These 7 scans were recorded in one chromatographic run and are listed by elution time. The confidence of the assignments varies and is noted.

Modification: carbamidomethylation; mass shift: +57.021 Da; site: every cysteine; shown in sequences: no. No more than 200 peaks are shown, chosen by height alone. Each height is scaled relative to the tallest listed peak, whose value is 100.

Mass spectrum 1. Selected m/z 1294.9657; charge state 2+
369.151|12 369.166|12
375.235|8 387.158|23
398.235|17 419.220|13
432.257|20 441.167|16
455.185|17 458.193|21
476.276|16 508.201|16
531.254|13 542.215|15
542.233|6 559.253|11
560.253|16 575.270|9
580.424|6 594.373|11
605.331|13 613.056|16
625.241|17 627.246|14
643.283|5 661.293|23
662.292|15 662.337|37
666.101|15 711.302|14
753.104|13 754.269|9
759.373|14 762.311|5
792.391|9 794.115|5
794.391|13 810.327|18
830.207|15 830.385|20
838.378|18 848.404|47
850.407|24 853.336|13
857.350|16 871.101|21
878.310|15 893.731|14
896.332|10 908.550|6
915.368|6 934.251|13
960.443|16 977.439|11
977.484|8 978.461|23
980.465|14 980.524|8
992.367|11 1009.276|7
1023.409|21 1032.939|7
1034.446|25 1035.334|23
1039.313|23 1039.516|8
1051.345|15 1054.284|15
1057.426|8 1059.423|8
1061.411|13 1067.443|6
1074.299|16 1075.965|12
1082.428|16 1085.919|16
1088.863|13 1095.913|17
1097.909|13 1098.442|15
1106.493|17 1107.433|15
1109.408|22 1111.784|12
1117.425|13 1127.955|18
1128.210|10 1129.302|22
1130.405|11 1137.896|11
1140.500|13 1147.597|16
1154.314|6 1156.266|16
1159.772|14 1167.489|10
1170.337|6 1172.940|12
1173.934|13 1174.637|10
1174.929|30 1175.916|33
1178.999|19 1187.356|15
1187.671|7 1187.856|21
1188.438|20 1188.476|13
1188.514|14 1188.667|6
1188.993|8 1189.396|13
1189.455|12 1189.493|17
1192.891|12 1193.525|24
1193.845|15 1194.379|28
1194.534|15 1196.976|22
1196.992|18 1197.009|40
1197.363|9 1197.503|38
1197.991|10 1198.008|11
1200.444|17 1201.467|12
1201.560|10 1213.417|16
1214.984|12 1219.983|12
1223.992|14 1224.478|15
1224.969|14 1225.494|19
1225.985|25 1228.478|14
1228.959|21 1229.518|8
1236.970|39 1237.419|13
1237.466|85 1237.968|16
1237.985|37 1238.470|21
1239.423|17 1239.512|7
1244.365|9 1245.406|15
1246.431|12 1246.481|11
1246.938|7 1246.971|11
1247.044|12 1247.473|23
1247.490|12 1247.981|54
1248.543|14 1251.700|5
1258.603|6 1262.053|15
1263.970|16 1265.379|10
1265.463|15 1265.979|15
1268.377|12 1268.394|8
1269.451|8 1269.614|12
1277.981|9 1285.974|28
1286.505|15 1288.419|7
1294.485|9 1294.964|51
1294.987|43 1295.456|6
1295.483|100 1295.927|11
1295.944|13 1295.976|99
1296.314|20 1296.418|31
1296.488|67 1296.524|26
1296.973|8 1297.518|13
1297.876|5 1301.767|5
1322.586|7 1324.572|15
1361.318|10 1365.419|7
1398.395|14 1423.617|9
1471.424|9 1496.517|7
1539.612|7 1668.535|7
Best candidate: NQSGATTSS(ph)GDT(ph)ESEEGEGETTVR
Estimated probability: 20%
Close rivals: NQSGATTS(ph)SGDT(ph)ESEEGEGETTVR, probability 15%; NQSGATTS(ph)S(ph)GDTESEEGEGETTVR, probability 10%; NQSGATT(ph)SSGDT(ph)ESEEGEGETTVR, probability 5%; something unlisted, probability 50%
Peak assignments, assuming the first: {"1294.964": "precursor^2", "848.404": "y8", "662.337": "y6", "1285.974": "precursor-H2O^2", "1193.525": "y11", "387.158": "b4", "458.193": "b5", "1228.959": "y23-H2O^2", "830.385": "y8-H2O", "1106.493": "y10", "441.167": "b5-NH3", "960.443": "y9-NH3", "476.276": "y4", "1194.534": "y11 M+1", "542.215": "b6-NH3", "605.331": "y5", "1173.934": "y22^2", "369.151": "b4-H2O", "559.253": "b6", "977.439": "y9", "1130.405": "y21^2", "375.235": "y3", "1322.586": "y12", "1295.456": "precursor^2 M+1"}

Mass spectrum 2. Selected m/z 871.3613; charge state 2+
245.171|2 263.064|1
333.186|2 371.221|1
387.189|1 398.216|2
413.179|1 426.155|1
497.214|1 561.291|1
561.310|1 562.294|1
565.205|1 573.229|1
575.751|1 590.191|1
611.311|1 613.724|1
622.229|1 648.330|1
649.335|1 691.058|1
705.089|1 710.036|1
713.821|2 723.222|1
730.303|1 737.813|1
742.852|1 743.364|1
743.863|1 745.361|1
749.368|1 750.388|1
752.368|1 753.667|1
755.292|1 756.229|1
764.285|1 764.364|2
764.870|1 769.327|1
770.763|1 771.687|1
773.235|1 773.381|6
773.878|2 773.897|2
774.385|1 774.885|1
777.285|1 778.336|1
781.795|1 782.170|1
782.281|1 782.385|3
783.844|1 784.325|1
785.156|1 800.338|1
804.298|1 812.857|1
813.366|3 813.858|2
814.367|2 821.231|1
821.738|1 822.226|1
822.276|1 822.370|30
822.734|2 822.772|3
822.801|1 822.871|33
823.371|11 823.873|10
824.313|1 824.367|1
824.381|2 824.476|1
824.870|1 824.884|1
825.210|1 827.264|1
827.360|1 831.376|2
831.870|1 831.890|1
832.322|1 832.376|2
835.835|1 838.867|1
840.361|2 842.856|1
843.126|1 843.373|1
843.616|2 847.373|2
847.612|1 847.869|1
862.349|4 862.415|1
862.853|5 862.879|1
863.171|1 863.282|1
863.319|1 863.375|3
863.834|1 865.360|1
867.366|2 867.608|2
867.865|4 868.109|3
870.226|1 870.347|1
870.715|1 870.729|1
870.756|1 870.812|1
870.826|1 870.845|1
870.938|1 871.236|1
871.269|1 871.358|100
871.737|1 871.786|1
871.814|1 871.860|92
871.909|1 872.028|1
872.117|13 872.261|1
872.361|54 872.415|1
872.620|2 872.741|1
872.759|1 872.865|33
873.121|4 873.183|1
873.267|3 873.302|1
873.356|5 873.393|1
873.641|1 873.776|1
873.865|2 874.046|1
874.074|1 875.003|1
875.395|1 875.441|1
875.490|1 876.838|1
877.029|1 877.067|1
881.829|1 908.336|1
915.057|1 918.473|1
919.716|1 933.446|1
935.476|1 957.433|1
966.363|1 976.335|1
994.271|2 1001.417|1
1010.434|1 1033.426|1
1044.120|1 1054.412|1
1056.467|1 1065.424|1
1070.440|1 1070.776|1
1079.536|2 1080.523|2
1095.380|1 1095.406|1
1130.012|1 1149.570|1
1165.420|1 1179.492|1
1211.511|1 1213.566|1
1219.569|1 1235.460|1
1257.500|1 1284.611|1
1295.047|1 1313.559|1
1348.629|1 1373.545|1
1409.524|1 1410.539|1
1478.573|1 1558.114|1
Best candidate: S(ph)RTAS(ph)GSSVTSLDGTR
Estimated probability: 65%
Close rivals: SRT(ph)AS(ph)GSSVTSLDGTR, probability 10%; S(ph)RT(ph)ASGSSVTSLDGTR, probability 5%; something unlisted, probability 20%
Peak assignments, assuming the first: {"871.358": "precursor^2", "822.370": "precursor-H3PO4^2", "862.853": "precursor-NH3^2", "862.349": "precursor-H2O^2", "398.216": "b4-H3PO4", "333.186": "y3", "1079.536": "y11", "622.229": "b6-H3PO4", "1409.524": "b13", "749.368": "y7", "561.310": "y5", "1410.539": "b13 M+1", "565.205": "b5-H3PO4", "648.330": "y6", "1219.569": "y13-H3PO4", "935.476": "y9"}

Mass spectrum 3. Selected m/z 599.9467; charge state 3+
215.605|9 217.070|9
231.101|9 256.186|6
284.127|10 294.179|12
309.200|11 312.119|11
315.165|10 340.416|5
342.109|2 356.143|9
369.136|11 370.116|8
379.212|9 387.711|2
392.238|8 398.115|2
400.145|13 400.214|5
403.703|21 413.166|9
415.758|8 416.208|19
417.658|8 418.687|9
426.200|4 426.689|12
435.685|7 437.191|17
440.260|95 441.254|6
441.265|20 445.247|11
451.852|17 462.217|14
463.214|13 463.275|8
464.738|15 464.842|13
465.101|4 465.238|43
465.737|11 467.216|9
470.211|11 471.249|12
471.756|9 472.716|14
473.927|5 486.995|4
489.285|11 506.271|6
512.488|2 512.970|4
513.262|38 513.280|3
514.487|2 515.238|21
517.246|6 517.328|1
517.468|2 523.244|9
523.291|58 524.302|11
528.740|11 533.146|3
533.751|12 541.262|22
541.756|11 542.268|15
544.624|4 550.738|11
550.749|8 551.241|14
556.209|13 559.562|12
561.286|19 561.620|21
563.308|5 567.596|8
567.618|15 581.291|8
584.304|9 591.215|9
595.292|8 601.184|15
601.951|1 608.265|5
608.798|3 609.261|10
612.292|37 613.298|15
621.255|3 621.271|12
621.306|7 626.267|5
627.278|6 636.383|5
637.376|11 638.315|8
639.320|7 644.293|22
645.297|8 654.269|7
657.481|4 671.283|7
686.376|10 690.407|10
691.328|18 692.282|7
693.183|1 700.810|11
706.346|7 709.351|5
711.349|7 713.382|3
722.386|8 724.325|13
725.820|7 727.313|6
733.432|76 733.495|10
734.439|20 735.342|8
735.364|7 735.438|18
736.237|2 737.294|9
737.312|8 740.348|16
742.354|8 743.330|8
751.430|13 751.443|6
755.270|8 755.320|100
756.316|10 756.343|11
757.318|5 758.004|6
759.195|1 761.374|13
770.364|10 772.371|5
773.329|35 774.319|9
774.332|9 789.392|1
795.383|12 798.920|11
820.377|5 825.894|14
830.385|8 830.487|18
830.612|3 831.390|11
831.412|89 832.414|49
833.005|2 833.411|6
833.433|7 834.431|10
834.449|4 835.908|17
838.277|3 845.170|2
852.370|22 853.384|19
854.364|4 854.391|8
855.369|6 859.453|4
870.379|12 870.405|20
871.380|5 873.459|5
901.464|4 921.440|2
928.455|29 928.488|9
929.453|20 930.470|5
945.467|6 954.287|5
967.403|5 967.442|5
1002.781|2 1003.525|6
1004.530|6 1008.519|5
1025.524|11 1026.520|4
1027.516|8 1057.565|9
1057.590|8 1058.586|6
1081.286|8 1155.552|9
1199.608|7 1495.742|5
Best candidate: EEAGKEEPPPLT(ph)PPAR
Estimated probability: 90%
Peak assignments: {"755.320": "b7-H2O", "440.260": "y4", "831.412": "y7", "733.432": "y7-H3PO4", "523.291": "y5-H3PO4", "832.414": "y7 M+1", "513.262": "y9^2", "773.329": "b7", "928.455": "y8", "852.370": "b8-H2O", "644.293": "b6", "515.238": "b5", "441.265": "y4 M+1", "734.439": "y7-H3PO4 M+1", "929.453": "y8 M+1", "416.208": "y7^2", "830.487": "y8-H3PO4", "735.438": "y7-H3PO4 M+2", "464.738": "y8^2", "825.894": "y15-H2O^2", "761.374": "y14-H2O^2", "426.689": "b8-H2O^2", "870.379": "b8", "621.271": "y5", "1025.524": "y9", "369.136": "b4-H2O", "312.119": "b3-H2O", "315.165": "GKE internal", "356.143": "EEP internal", "231.101": "a2", "774.332": "b7 M+1", "645.297": "b6 M+1", "706.346": "y12^2", "671.283": "b12-NH3^2", "833.411": "y7 M+2", "626.267": "b6-H2O", "871.380": "b8 M+1", "967.442": "b9", "636.383": "y6-H3PO4", "1026.520": "y9 M+1"}

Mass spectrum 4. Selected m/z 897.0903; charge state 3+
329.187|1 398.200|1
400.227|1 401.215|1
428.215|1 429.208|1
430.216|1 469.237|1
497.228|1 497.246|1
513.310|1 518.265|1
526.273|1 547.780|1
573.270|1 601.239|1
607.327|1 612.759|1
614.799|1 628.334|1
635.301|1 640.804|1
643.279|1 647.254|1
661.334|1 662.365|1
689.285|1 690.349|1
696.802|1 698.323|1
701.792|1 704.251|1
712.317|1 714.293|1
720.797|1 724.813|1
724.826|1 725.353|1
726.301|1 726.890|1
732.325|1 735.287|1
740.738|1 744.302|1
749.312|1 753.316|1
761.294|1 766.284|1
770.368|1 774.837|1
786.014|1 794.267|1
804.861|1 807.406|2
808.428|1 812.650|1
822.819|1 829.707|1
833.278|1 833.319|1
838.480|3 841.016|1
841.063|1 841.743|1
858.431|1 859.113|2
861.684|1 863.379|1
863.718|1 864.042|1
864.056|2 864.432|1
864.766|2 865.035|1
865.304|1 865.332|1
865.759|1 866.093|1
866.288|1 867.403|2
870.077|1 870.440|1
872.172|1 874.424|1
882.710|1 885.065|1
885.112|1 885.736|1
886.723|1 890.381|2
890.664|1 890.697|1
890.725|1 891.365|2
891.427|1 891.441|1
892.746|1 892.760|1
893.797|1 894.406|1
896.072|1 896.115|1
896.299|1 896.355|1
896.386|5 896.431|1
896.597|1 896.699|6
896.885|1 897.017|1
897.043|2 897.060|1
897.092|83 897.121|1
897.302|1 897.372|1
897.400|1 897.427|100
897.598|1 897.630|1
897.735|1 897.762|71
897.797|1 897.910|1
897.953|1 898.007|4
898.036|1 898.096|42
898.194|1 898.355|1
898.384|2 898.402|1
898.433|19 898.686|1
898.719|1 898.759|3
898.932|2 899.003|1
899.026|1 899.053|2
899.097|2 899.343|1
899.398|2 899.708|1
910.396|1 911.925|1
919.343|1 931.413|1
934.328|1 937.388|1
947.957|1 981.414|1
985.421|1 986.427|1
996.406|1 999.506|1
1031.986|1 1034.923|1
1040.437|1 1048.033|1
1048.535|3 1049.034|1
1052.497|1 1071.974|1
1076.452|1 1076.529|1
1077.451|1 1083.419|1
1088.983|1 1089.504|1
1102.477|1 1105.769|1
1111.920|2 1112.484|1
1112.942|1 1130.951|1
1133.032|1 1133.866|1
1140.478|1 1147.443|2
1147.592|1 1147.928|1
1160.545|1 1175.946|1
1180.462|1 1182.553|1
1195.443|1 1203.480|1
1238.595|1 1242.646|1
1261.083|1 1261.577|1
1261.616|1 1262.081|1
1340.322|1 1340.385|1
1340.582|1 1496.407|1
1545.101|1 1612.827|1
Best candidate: APSATS(ph)PSGQLPHHSSTQPLDLAPGR
Estimated probability: 55%
Close rivals: APSAT(ph)SPSGQLPHHSSTQPLDLAPGR, probability 15%; APS(ph)ATSPSGQLPHHSSTQPLDLAPGR, probability 15%; something unlisted, probability 15%
Peak assignments, assuming the first: {"897.092": "precursor^3", "838.480": "y8", "864.766": "precursor-H3PO4^3 M+1", "841.063": "y24^3", "724.813": "b14^2", "864.432": "precursor-H3PO4^3", "400.227": "y4", "761.294": "b8-H2O", "329.187": "y3", "891.427": "precursor-NH3^3", "628.334": "y6", "1076.529": "b12-H3PO4", "999.506": "y19^2", "513.310": "y5", "1261.577": "y24^2 M+1", "1088.983": "b21^2", "1262.081": "y24^2 M+2", "1048.033": "y20^2", "428.215": "b5", "1612.827": "y15", "497.228": "b6-H3PO4", "1261.083": "y24^2"}

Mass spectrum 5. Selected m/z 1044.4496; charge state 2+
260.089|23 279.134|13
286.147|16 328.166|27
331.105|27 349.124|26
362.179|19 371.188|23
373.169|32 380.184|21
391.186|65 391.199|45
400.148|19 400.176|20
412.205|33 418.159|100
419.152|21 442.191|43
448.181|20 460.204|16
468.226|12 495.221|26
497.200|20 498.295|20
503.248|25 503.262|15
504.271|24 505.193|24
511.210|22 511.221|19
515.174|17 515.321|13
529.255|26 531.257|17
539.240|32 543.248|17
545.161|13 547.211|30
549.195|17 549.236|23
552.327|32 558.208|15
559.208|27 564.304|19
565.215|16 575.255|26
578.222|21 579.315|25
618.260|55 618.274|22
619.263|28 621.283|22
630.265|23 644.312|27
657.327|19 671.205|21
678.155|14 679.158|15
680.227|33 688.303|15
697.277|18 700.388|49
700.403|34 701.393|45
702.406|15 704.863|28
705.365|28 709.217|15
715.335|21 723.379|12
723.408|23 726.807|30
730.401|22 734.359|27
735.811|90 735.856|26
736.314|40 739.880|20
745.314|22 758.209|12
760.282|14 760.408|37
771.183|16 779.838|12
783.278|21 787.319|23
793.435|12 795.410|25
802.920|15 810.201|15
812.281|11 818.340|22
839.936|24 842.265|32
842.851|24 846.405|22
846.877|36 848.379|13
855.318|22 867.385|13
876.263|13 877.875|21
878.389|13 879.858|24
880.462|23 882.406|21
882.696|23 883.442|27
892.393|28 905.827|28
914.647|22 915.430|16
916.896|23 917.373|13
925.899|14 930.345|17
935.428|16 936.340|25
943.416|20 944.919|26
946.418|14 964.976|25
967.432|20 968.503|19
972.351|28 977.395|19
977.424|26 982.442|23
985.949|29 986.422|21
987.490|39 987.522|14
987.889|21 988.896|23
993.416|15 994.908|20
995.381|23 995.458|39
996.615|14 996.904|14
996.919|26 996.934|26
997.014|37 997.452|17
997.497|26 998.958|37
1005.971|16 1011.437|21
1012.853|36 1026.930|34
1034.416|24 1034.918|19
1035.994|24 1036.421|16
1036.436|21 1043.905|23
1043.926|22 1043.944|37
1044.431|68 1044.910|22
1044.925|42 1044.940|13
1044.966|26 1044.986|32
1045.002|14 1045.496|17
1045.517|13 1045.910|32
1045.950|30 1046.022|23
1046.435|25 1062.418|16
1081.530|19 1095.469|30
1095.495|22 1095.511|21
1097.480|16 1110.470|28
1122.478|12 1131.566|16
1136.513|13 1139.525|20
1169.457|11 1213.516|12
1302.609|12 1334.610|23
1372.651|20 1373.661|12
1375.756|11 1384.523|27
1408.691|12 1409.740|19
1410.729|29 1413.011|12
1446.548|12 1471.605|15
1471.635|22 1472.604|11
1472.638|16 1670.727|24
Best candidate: ASSGDISPYDNNS(ph)PVLSER
Estimated probability: 85%
Close rivals: something unlisted, probability 15%
Peak assignments: {"418.159": "b5", "735.811": "y12^2", "391.199": "y3", "736.314": "y12^2 M+1", "995.458": "precursor-H3PO4^2", "700.403": "y6", "539.240": "y9-H2O^2", "726.807": "y12-H2O^2", "997.497": "y9-H3PO4", "504.271": "y4", "1670.727": "y14", "618.274": "b7", "1095.495": "y9", "715.335": "b8", "1372.651": "y12-H3PO4", "400.148": "b5-H2O", "286.147": "y2-H2O", "993.416": "b10", "878.389": "b9", "867.385": "y7", "1373.661": "y12-H3PO4 M+1"}

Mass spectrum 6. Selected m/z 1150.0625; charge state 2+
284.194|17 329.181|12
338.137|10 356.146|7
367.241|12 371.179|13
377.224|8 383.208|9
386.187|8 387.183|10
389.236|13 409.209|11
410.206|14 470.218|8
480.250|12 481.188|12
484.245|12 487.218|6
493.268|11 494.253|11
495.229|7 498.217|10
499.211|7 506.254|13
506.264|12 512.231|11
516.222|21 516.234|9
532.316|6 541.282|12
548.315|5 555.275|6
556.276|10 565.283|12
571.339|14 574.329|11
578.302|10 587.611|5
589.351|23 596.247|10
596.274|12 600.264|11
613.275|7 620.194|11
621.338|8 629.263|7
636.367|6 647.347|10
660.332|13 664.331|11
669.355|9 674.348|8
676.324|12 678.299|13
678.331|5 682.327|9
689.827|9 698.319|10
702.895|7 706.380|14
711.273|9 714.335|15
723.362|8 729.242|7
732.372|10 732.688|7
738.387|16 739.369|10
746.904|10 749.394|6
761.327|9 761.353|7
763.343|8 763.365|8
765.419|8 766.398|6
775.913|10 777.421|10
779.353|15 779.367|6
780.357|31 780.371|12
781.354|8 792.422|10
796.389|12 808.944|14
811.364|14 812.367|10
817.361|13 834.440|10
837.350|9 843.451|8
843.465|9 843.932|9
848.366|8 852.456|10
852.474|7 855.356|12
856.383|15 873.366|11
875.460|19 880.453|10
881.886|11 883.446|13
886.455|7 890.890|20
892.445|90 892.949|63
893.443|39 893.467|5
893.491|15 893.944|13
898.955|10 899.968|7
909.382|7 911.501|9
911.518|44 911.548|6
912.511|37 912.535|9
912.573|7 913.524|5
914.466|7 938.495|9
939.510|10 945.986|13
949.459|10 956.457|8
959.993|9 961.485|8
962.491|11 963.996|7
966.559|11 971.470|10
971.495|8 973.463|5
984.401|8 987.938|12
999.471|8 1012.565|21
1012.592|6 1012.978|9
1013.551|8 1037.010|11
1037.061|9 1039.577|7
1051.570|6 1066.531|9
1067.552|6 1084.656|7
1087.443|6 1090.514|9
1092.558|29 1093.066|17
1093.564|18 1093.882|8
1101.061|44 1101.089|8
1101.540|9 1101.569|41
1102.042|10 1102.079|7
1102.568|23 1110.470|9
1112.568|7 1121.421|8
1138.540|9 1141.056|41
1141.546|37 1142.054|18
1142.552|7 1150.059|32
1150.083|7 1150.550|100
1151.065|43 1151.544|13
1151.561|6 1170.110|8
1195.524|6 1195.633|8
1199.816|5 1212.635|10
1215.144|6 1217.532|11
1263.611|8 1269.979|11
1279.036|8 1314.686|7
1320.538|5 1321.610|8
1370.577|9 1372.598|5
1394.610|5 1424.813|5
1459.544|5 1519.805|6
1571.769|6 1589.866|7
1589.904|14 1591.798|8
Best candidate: EKEEPPS(ph)PIEATPPQSLLEK
Estimated probability: 90%
Peak assignments: {"892.445": "y16^2", "892.949": "y16^2 M+1", "911.518": "y8", "1101.061": "precursor-H3PO4^2", "1141.056": "precursor-H2O^2", "1101.569": "precursor-H3PO4^2 M+1", "589.351": "y5", "1012.565": "y9", "516.222": "b4", "890.890": "b16-NH3^2", "779.353": "b7-H3PO4", "893.491": "y8-H2O", "571.339": "y5-H2O", "883.446": "y16-H2O^2", "389.236": "y3", "329.181": "QSL internal", "498.217": "b4-H2O", "596.247": "b5-NH3", "387.183": "b3", "1212.635": "y11", "843.932": "y15^2", "1012.978": "y18-NH3^2", "1370.577": "b12-H2O", "843.465": "y16-H3PO4^2", "1195.633": "y11-NH3", "1102.079": "precursor-H3PO4^2 M+2", "356.146": "EEP internal", "613.275": "b5", "702.895": "y13-H2O^2", "1087.443": "b9", "636.367": "PPQSLL internal", "1571.769": "y14-H2O"}

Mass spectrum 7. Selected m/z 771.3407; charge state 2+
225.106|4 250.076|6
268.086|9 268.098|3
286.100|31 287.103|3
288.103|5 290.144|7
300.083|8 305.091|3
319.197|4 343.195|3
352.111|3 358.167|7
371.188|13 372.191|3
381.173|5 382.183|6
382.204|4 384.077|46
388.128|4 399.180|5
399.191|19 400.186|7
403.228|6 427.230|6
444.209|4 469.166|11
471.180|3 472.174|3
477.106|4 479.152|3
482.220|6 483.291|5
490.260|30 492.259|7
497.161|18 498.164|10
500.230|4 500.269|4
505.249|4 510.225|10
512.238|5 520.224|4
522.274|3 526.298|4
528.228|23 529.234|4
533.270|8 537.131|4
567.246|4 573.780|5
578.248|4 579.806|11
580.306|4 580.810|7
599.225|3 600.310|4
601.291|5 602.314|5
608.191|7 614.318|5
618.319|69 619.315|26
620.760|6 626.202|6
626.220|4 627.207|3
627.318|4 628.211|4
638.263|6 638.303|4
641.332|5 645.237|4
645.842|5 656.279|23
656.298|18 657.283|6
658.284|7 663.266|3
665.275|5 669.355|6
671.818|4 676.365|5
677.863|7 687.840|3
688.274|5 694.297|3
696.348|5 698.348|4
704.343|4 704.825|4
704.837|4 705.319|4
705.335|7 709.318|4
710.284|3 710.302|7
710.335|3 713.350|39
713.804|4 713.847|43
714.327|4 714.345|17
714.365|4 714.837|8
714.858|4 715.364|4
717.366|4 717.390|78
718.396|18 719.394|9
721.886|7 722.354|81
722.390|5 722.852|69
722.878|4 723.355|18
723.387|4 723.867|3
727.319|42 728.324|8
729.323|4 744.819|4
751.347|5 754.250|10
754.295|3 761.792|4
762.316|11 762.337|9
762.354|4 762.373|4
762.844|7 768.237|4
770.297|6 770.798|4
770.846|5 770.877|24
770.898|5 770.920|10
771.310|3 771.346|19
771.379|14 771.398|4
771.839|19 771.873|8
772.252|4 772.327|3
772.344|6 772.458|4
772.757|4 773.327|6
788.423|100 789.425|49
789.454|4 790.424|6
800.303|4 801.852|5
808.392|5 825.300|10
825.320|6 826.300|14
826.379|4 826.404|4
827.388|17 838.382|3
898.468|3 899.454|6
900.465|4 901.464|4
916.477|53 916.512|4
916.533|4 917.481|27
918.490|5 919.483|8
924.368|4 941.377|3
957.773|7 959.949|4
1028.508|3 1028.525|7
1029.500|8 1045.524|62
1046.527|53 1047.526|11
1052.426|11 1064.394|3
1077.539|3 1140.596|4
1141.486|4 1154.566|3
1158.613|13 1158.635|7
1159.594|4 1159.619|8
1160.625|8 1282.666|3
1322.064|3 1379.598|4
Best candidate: SS(ph)EIEQAVQSLDR
Estimated probability: 55%
Close rivals: S(ph)SEIEQAVQSLDR, probability 40%
Peak assignments, assuming the first: {"788.423": "y7", "722.354": "precursor-H3PO4^2", "717.390": "y6", "618.319": "y5", "722.852": "precursor-H3PO4^2 M+1", "1045.524": "y9", "1046.527": "y9 M+1", "916.477": "y8", "789.425": "y7 M+1", "384.077": "b3", "727.319": "b7-H3PO4", "286.100": "b3-H3PO4", "490.260": "y4", "917.481": "y8 M+1", "528.228": "b5-H3PO4", "656.279": "b6-H3PO4", "771.346": "precursor^2", "497.161": "b4", "723.355": "precursor-H3PO4^2 M+2", "718.396": "y6 M+1", "1158.613": "y10", "371.188": "IEQ internal", "579.806": "y10^2", "469.166": "a4", "1047.526": "y9 M+2", "1052.426": "b9", "498.164": "b4 M+1", "825.300": "b7", "719.394": "y6 M+2", "762.337": "precursor-H2O^2", "1160.625": "y10 M+2", "1159.619": "y10 M+1", "728.324": "b7-H3PO4 M+1", "290.144": "y2", "608.191": "b5-H2O", "762.844": "precursor-H2O^2 M+1", "790.424": "y7 M+2", "657.283": "b6-H3PO4 M+1", "427.230": "QAVQ internal", "899.454": "y8-NH3", "626.202": "b5", "403.228": "y3", "918.490": "y8 M+2", "601.291": "y5-NH3", "580.306": "y10^2 M+1", "729.323": "b7-H3PO4 M+2", "1140.596": "y10-H2O", "529.234": "b5-H3PO4 M+1", "444.209": "QSLD internal", "900.465": "y8-NH3 M+1", "901.464": "y8-NH3 M+2", "600.310": "y5-H2O", "500.230": "EIEQ internal", "924.368": "b8", "627.207": "b5 M+1", "1154.566": "b11-H3PO4", "898.468": "y8-H2O", "479.152": "b4-H2O", "287.103": "b3-H3PO4 M+1", "372.191": "IEQ internal M+1"}

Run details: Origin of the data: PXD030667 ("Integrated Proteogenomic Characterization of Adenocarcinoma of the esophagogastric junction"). The sample originates from Homo sapiens. Digestion enzyme: trypsin. Instrument of acquisition: autoflex.